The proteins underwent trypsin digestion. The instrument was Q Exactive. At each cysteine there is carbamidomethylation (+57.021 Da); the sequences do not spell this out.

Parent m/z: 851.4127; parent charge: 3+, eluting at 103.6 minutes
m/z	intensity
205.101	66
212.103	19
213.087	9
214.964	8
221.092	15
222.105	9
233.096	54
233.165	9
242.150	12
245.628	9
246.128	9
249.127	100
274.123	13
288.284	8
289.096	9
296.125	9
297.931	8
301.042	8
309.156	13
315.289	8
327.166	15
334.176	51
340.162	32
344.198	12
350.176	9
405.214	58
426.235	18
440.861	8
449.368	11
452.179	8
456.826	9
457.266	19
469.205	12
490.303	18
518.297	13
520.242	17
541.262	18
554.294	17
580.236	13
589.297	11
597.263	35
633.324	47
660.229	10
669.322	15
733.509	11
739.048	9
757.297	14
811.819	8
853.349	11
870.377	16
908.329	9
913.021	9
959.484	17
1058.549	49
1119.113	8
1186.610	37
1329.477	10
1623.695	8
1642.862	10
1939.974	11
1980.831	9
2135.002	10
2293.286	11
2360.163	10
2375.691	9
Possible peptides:
1. YGIALDPTQVQPNQEQCLFTMV, 90%
PTMs: only the fixed ones
Elemental formula: C112H174N28O36S2
Calculated mass: 2551.2087 Da
Error: +3.0 ppm
Backbone bonds with an ion: 10 of 21
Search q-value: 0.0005
Precursor neutral mass: 2551.216 Da
Marked peaks: b2 221.092; GIA internal 242.150; y2 249.127; PTQ-H2O internal 309.156; PTQ internal 327.166; b3 334.176; QPN internal 340.162; y3 350.176; b4 405.214; PTQV internal 426.235; PNQE internal 469.205; a5 490.303; b5 518.297; PTQVQ internal 554.294; PNQEQ internal 597.263; b6 633.324; PNQEQC internal 757.297; b9 959.484; b10 1058.549; b11 1186.610